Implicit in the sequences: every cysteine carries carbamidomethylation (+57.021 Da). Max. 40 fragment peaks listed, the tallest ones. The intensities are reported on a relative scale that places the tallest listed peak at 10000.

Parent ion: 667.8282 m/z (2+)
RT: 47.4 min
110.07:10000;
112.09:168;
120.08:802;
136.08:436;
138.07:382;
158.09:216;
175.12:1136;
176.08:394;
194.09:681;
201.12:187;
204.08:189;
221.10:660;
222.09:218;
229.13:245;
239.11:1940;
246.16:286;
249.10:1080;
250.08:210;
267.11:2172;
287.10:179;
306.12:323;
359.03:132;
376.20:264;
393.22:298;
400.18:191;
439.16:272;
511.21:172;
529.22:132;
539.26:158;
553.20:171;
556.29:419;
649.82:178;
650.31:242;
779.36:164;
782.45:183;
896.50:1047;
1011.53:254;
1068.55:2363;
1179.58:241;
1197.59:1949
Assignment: HEGDNLLYFAR
How sure: 0.99
PTMs: none
Formula: C60H87N17O18
Theoretical neutral mass: 1333.6415 Da
Precursor error: +0.3 ppm
Explained intensity: 88%
Backbone bonds with an ion: 9 of 10
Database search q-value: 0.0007
Specificity: one end was not made by the enzyme
Order not shown by the fragments: none
Peak identities: 110.07: imm H | 1068.55: y9 | 267.11: b2 | 1197.59: y10 | 239.11: a2 | 175.12: y1 | 249.10: b2-H2O | 896.50: y7 | 120.08: imm F | 136.08: imm Y | 556.29: y4 | 306.12: b3-H2O | 393.22: y3 | 246.16: y2 | 439.16: b4 | 376.20: y3-NH3 | 1011.53: y8 | 229.13: y2-NH3 | 1179.58: y10-H2O | 158.09: y1-NH3 | 400.18: int GDNL | 782.45: y6 | 287.10: int GDN | 553.20: b5 | 112.09: imm R-NH3 | 779.36: b7 | 539.26: y4-NH3

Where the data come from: The biological source of the sample is Synechococcus elongatus PCC 7942 = FACHB-805. Recorded for this sample: strain: PCC 7942; material: isolated thylakoid membranes; genotype: wild type; medium: BG11; treatment: growth light (40 µmol photons m-2 s-1); time: 14 days. Digestion: trypsin. MS/MS acquired on Q Exactive.